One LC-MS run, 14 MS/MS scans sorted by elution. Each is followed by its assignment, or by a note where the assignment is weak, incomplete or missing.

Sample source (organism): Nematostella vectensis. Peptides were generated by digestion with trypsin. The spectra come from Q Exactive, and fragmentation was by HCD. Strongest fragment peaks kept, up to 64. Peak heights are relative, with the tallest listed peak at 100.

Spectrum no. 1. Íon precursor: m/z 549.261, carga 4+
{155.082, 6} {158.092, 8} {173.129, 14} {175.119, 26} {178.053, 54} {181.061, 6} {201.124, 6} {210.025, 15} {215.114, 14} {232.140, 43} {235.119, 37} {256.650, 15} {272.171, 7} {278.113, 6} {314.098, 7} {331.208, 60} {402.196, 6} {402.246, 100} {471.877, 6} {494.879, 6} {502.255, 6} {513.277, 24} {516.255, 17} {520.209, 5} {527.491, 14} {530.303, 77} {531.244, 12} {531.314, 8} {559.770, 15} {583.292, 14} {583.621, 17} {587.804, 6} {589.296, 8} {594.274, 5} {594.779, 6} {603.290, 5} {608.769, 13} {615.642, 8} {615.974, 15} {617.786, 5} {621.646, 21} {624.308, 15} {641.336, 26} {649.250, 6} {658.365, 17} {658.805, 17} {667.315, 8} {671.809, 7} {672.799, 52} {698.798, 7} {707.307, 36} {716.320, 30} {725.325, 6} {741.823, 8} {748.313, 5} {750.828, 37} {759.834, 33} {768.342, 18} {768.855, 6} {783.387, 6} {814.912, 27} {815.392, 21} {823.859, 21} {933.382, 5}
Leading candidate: ESDPHTQERPGQSSQQAVGR
Match confidence: very strong, 99%
Matched intensity: 59%; Cleavages seen: 11 of 19; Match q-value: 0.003; Protein: Calponin-homology (CH) domain-containing protein (NEMVEDRAFT_v1g239614, A7RNL3); Residues: 39-58; Species: Nematostella vectensis
Matched peaks: y_4 at 402.246 | y_5 at 530.303 | y_3 at 331.208 | b_12-H2O^2 at 672.799 | y_2 at 232.140 | int. PH at 235.119 | b_14-H2O^2 at 759.834 | b_13-H2O^2 at 716.320 | y_15^2 at 814.912 | y_1 at 175.119 | y_6-NH3 at 641.336 | y_5-NH3 at 513.277 | y_17^3 at 621.646 | y_8-NH3 at 815.392 | b_15-H2O^2 at 823.859 | y_6 at 658.365 | y_2-NH3 at 215.114 | b_11-H2O^2 at 608.769 | y_1-NH3 at 158.092 | y_16^3 at 589.296 | b_3-H2O at 314.098 | int. PG at 155.082 | b_13^2 at 725.325 | b_6-H2O at 649.250 | b_11^2 at 617.786

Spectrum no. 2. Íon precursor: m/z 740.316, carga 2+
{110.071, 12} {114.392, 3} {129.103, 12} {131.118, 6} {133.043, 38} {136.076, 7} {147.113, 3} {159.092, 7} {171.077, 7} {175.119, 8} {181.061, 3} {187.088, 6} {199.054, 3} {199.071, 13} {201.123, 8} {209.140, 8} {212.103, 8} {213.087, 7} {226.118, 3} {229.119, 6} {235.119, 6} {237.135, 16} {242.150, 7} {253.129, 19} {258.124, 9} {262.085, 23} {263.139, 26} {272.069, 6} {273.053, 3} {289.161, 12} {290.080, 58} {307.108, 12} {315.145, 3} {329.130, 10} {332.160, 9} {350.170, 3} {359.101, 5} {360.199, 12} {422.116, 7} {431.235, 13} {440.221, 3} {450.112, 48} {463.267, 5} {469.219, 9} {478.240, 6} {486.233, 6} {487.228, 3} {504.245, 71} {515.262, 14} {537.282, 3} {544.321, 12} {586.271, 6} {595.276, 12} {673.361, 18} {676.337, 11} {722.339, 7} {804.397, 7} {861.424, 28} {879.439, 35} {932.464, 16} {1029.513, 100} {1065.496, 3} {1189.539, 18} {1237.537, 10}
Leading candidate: none found

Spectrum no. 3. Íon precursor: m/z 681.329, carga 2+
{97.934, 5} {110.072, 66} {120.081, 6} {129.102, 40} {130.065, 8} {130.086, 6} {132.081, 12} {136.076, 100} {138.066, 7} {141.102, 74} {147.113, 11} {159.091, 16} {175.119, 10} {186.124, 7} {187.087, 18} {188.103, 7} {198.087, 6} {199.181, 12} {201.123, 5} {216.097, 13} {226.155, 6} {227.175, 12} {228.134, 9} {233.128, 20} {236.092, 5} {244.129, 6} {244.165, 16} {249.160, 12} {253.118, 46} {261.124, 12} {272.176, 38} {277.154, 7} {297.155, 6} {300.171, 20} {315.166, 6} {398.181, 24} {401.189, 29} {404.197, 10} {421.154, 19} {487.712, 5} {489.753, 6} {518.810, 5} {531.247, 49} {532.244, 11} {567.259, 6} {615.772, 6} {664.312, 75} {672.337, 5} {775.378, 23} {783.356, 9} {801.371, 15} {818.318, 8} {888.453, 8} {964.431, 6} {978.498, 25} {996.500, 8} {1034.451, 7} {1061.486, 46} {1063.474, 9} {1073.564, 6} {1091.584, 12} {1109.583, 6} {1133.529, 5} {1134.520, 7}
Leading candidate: unassigned

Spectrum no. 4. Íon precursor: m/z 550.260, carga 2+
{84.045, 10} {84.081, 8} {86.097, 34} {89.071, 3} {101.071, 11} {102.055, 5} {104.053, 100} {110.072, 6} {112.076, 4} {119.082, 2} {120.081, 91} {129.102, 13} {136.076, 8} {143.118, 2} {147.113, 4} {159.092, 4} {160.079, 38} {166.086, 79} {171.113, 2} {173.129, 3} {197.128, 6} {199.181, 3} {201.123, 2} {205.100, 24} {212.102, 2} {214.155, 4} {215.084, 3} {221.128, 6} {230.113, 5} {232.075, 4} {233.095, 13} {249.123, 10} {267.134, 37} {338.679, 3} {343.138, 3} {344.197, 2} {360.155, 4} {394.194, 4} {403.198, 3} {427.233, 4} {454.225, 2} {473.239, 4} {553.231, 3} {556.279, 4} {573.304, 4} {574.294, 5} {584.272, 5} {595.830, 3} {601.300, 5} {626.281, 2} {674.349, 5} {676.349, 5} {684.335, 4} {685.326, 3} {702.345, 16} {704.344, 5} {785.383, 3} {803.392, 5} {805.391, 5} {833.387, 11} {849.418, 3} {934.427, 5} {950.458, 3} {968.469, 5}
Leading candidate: no confident match

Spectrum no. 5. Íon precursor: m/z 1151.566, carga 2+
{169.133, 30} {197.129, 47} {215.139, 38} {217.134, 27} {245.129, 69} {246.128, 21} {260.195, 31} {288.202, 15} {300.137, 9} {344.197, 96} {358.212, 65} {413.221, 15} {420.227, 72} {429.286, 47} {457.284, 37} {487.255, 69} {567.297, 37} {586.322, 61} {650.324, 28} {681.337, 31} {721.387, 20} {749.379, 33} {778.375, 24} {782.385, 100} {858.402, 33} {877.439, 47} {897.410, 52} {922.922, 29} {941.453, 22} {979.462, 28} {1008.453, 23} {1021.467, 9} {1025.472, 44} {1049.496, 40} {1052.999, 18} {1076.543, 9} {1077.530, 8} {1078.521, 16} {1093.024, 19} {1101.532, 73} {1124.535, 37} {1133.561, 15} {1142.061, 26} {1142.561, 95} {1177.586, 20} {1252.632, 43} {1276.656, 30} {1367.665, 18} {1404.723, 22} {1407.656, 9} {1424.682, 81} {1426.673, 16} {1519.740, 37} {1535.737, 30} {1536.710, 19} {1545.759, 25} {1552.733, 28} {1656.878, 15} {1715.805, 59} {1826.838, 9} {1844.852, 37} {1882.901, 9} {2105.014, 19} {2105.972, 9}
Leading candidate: not identified

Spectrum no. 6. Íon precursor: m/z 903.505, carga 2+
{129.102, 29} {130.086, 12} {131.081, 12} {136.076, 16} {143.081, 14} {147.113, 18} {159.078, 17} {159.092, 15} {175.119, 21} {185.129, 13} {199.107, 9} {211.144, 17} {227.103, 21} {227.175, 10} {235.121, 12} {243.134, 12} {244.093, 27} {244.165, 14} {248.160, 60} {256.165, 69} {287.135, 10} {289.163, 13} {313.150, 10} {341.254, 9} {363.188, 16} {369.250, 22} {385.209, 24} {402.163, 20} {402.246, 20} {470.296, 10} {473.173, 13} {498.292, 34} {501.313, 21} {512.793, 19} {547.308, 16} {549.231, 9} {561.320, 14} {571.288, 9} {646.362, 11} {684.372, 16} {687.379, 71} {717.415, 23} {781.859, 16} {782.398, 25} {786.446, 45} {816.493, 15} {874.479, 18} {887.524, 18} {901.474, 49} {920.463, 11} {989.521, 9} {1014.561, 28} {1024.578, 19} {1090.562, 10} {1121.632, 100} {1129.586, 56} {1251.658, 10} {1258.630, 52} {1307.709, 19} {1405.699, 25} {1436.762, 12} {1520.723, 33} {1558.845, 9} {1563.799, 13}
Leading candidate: no peptide assigned

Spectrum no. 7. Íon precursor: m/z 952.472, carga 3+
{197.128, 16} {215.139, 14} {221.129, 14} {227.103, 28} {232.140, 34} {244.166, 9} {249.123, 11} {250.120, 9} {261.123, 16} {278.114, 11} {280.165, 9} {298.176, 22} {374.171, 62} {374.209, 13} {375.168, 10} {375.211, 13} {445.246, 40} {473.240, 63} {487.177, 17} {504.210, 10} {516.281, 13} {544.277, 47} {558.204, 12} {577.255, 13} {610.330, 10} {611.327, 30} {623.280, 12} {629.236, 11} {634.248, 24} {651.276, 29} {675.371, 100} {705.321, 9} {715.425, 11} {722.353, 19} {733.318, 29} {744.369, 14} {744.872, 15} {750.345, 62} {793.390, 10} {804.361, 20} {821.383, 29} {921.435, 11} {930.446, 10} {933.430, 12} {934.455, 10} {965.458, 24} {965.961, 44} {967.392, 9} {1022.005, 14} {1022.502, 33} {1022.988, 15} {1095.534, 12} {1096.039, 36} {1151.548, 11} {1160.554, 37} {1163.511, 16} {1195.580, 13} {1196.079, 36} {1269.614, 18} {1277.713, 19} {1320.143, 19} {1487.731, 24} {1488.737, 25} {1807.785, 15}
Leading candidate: unidentified

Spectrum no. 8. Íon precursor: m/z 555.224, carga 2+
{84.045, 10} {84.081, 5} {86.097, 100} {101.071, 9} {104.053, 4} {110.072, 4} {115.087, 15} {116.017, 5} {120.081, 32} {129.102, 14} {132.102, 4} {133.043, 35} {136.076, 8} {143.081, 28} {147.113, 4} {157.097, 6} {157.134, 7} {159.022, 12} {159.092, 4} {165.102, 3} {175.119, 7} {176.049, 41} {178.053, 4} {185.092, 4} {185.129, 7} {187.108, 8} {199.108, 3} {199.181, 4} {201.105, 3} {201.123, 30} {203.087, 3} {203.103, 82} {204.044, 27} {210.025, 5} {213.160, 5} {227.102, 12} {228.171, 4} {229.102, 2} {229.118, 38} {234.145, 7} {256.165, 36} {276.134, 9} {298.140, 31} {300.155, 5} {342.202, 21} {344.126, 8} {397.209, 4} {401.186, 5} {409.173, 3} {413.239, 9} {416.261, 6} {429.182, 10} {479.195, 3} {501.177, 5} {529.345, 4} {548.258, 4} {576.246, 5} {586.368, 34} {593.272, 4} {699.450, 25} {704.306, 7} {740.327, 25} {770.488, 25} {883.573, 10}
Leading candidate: no peptide assigned

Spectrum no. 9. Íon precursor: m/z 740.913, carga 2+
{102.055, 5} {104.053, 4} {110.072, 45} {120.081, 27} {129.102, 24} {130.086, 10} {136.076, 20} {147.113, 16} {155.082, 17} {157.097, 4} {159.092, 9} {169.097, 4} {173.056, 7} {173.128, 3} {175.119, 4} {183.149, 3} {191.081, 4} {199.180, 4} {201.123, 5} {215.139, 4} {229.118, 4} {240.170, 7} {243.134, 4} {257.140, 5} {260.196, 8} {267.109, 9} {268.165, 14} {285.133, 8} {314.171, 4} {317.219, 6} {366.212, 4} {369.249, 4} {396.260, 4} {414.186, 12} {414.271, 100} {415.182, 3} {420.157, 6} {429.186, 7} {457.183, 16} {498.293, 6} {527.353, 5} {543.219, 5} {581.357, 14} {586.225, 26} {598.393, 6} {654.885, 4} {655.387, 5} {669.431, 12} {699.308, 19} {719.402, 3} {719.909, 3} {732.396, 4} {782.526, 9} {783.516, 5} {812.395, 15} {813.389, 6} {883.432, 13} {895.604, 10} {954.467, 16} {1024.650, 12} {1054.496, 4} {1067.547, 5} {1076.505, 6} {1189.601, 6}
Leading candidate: no confident match

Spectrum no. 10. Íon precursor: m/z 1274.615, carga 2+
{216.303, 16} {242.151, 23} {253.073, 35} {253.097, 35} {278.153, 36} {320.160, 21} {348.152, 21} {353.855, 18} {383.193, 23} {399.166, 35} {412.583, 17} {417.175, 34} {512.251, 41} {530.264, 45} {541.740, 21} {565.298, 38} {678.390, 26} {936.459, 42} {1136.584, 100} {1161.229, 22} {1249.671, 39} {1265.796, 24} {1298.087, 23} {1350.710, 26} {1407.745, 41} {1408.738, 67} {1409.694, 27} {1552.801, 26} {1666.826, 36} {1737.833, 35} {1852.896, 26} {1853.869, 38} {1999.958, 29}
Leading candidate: no confident match

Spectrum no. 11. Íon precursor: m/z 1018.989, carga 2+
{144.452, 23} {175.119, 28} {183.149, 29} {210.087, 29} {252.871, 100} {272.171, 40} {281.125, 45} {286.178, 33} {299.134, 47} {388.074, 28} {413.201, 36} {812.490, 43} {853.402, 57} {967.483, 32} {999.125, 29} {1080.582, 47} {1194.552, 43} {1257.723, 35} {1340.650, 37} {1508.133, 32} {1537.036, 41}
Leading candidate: no reliable match

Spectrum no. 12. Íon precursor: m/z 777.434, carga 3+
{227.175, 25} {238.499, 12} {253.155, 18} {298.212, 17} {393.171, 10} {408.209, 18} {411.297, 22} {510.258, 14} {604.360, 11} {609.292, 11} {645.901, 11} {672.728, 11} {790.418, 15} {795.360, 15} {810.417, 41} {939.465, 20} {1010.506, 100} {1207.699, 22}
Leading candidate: LLALIQQALNEIAESTLTSSSK
Match confidence: strong, 90%
Matched intensity: 68%; Cleavages seen: 8 of 21; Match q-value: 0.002; Protein: Mediator of RNA polymerase II transcription subunit 21 (NEMVEDRAFT_v1g86339, A7RLY3); Residues: 116-137; Species: Nematostella vectensis
Matched peaks: y_10 at 1010.506 | y_8 at 810.417 | b_2 at 227.175 | b_11 at 1207.699 | b_4 at 411.297 | y_9 at 939.465 | y_4 at 408.209 | b_3 at 298.212

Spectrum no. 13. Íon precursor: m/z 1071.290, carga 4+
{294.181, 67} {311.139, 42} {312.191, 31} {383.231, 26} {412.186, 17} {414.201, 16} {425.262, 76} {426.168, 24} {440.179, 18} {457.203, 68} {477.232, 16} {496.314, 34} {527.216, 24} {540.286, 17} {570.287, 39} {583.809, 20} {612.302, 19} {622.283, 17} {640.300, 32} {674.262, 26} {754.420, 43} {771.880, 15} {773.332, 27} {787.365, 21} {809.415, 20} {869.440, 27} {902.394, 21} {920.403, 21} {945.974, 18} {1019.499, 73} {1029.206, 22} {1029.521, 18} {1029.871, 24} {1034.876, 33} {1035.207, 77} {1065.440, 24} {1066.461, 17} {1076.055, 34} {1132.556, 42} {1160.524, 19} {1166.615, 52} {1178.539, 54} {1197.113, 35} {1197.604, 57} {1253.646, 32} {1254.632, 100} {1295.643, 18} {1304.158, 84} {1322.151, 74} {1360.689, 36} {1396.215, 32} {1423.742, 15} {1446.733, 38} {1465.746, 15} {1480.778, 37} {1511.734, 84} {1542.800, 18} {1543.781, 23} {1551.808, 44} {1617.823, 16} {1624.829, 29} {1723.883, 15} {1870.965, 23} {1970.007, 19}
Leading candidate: unidentified

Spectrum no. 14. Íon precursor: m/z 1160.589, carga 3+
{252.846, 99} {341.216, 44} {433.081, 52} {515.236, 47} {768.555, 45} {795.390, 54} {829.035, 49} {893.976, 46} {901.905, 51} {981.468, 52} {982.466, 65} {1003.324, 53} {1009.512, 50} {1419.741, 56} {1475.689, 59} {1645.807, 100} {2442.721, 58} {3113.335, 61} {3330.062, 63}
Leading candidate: no peptide assigned